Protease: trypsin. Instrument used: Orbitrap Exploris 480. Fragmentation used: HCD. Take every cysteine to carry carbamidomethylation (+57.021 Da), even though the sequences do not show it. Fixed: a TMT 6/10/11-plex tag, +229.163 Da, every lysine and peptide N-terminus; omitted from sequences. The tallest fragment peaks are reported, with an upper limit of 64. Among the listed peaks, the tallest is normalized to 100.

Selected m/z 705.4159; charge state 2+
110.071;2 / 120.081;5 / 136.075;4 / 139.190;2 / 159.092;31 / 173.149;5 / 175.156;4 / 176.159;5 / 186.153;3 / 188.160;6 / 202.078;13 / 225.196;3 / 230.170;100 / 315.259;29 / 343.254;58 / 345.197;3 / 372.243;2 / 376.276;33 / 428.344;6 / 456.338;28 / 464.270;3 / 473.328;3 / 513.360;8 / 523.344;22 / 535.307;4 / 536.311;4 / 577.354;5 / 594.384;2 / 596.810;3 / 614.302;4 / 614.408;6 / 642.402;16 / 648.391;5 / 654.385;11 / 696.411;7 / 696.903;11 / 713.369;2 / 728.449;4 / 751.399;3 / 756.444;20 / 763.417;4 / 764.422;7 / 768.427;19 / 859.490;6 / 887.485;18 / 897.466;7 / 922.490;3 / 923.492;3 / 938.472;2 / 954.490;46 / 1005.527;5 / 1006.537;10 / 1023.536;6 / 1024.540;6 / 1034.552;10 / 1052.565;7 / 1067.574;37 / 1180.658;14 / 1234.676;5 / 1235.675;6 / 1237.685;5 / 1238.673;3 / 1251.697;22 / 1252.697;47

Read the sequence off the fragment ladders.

The precursor m/z of 705.4159 at charge 2+ translates to a neutral mass of 1408.817 Da.

Beginning at water plus a proton (19.018), read the y ions from the C-terminus:
y1 376.276: +357.258 = K(+229.16)
y2 523.344: +147.068 = F
y3 654.385: +131.041 = M
y4 768.427: +114.042 = N
y5 897.466: +129.039 = E
y6 954.490: +57.024 = G
y7 1067.574: +113.084 = L/I
Subtract the last y ion from the whole peptide (MH+): 342.25 = L/I with the terminal +229.16

b series read N-terminus first; origin at a proton (1.007):
b1 343.254: +342.247 = L/I with the terminal +229.16
b2 456.338: +113.084 = L/I
b3 513.360: +57.022 = G
b4 642.402: +129.042 = E
b5 756.444: +114.042 = N
b6 887.485: +131.041 = M
b7 1034.552: +147.067 = F
MH+ less water exceeds the last b ion by 357.26, corresponding to K(+229.16)

So the match is LIGENMFK, and its mass works out to 1408.815 Da. These steps cannot tell L from I.

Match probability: 0.99
Assignments:
m/z 376.276: y1+
m/z 523.344: y2+
m/z 654.385: y3+
m/z 768.427: y4+
m/z 897.466: y5+
m/z 954.490: y6+
m/z 1067.574: y7+
m/z 343.254: b1+
m/z 456.338: b2+
m/z 513.360: b3+
m/z 642.402: b4+
m/z 756.444: b5+
m/z 887.485: b6+
m/z 1034.552: b7+
m/z 751.399: y4-NH3+
m/z 315.259: a1+
m/z 428.344: a2+
m/z 614.408: a4+
m/z 728.449: a5+
m/z 859.490: a6+
m/z 696.411: parent-H2O++
m/z 696.903: parent-NH3++
m/z 120.081: immonium F
m/z 230.170: whole tag